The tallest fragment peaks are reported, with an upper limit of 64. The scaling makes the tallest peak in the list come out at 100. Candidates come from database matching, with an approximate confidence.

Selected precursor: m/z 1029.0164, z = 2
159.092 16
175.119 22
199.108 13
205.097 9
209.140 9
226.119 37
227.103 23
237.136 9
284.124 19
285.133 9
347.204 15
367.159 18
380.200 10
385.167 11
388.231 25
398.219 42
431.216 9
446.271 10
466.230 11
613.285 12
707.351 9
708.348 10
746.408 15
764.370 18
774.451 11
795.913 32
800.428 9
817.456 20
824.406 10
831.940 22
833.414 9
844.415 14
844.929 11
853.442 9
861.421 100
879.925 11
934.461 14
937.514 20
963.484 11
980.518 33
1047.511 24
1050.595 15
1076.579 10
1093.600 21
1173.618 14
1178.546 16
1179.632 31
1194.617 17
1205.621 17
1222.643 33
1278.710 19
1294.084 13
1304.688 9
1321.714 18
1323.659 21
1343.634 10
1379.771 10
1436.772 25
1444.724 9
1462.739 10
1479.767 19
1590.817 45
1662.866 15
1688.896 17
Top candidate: none found
Precursor neutral mass: 2056.018 Da

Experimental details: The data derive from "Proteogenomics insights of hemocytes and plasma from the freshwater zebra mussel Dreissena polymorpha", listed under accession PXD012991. The sample is from Dreissena polymorpha. The protease here was trypsin. The mass spectrometer was Q Exactive.